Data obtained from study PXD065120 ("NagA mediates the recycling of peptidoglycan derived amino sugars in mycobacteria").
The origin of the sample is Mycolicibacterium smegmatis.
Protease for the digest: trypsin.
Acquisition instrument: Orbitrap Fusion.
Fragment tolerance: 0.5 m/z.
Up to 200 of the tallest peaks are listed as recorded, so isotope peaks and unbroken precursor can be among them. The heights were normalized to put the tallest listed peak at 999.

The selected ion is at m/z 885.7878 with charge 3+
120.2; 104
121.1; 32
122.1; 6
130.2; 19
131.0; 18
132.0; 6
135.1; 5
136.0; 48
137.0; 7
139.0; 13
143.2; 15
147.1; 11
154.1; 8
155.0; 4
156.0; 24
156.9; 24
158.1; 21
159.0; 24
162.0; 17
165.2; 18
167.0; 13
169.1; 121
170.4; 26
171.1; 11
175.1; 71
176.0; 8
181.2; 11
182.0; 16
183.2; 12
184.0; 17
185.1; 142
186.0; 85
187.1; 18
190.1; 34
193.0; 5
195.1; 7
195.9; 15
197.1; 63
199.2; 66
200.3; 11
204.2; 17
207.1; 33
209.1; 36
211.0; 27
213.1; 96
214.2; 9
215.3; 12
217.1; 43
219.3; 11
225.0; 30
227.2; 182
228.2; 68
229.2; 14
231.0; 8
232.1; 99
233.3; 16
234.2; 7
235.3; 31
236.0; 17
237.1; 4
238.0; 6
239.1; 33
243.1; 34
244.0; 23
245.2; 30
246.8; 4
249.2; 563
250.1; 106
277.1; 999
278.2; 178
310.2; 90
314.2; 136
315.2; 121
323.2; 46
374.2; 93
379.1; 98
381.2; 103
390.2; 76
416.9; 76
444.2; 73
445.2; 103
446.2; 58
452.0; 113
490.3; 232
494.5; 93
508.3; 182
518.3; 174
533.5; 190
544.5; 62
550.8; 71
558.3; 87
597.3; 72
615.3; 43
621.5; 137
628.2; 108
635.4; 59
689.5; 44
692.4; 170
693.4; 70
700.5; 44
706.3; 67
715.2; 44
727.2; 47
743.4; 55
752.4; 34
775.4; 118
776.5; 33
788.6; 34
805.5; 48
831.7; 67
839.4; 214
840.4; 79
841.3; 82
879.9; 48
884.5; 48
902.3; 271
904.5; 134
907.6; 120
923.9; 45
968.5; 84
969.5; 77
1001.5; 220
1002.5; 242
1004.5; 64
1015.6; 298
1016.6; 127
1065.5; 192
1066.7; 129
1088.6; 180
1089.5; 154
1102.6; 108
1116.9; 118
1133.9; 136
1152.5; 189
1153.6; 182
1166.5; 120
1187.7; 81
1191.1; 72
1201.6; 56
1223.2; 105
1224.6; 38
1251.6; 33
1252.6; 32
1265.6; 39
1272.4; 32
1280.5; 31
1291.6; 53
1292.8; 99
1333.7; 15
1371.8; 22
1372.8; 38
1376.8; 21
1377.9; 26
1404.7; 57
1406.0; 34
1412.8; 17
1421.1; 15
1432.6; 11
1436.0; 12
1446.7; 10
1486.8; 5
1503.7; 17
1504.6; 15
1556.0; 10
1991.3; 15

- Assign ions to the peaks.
  175.1 -> y1+; 232.1 -> y2+; 379.1 -> y3+; 190.1 -> y3++; 508.3 -> y4+; 621.5 -> y5+; 692.4 -> y6+; 839.4 -> y7+; 968.5 -> y8+; 1065.5 -> y9+; 533.5 -> y9++; 1152.5 -> y10+; 1251.6 -> y11+; 1133.9 -> y21++; 277.1 -> b2+; 390.2 -> b3+; 907.6 -> b8+; 1004.5 -> b9+; 1291.6 -> b12+; 1404.7 -> b13+; 490.3 -> y4-H2O+; 249.2 -> a2+; 558.3 -> a5+; 120.2 -> Imm-F; 693.4 -> y6+ iso1; 840.4 -> y7+ iso1; 1252.6 -> y11+ iso1

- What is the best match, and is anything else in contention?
  - FEIPVIAHPTDALVSPEFAIEM[Oxidation]GR 0.99

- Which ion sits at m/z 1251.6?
  For m/z 1251.6, the assignment is y11+: the last 11 residues (VSPEFAIEMGR), charge 1+.

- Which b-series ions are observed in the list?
  b2, b3, b8, b9, b12 and b13.